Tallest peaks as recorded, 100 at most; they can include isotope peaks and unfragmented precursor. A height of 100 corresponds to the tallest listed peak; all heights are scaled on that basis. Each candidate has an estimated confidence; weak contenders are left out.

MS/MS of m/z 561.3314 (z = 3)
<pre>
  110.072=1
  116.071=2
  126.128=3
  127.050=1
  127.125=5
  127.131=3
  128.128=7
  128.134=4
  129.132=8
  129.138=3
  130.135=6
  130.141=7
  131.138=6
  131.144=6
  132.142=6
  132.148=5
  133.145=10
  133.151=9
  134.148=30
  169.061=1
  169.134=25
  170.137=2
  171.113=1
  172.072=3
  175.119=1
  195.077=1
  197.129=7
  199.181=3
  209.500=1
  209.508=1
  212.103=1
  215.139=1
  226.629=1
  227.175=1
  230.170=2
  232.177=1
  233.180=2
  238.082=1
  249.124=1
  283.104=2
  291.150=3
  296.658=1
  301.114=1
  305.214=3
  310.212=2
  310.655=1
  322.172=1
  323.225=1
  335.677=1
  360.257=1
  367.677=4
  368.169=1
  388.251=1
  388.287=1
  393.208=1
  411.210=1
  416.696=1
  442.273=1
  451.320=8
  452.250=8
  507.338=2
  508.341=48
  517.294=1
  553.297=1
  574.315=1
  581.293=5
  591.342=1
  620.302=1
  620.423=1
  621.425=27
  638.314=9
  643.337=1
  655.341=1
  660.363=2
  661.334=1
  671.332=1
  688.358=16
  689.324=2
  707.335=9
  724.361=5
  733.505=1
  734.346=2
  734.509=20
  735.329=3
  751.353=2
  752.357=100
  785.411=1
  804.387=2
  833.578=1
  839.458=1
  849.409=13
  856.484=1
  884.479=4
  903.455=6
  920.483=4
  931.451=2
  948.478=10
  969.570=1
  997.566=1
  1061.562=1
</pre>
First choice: [TMTpro]-M[Oxidation]EGNPVILGK[TMTpro] (99%)
Mods: a TMTpro tag on the N-terminus, oxidation on M1 and a TMTpro tag on K10
Elemental formula: C62[13C]14H130N14[15N]4O21S
Calculated monoisotopic mass: 1680.9730 Da
Explained intensity: 88%
Cleavages seen: 9 of 9
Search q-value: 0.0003
From protein: Mimecan (OGN, A0A9F2N9E9)
Residues: 272-281
Protein's organism: Python bivittatus
Observed mass: 1680.972 Da
Order taken from the database: none
Fragment assignments: 451.320 [y1], 508.341 [y2], 621.425 [y3], 734.509 [y4], 833.578 [y5], 452.250 [b1], 581.293 [b2], 638.314 [b3], 752.357 [b4], 849.409 [b5], 948.478 [b6], 1061.562 [b7], 517.294 [b2-64], 574.315 [b3-64], 620.302 [b3-18], 688.358 [b4-64], 734.346 [b4-18], 735.329 [b4-17], 785.411 [b5-64], 884.479 [b6-64], 931.451 [b6-17], 997.566 [b7-64], 553.297 [a2], 724.361 [a4], 920.483 [a6], 169.134 [internal PV-28], 171.113 [internal LG], 172.072 [internal GN], 197.129 [internal PV], 199.181 [internal IL-28], 212.103 [internal NP], 227.175 [internal IL], 283.104 [internal EGN-18], 301.114 [internal EGN], 310.212 [internal PVI], 305.214 [tag ion], 126.128 [tag reporter], 127.125 [tag reporter], 127.131 [tag reporter], 128.128 [tag reporter], 128.134 [tag reporter], 129.132 [tag reporter], 129.138 [tag reporter], 130.135 [tag reporter], 130.141 [tag reporter], 131.138 [tag reporter], 131.144 [tag reporter], 132.142 [tag reporter], 132.148 [tag reporter], 133.145 [tag reporter], 133.151 [tag reporter], 134.148 [tag reporter], 170.137 [internal PV-28 iso1]

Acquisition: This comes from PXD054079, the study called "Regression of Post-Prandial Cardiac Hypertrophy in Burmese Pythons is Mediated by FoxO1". The origin of the sample is Python bivittatus. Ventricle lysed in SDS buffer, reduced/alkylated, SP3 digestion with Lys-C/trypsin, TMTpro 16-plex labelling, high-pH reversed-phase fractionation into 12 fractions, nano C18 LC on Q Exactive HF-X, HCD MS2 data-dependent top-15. The sample: material: heart ventricle tissue; mixed: pooled feeding timepoints (TMT multiplex). Digest: trypsin. MS instrument: Q Exactive HF-X. The software merged each recognised isotope cluster into one peak at charge 1.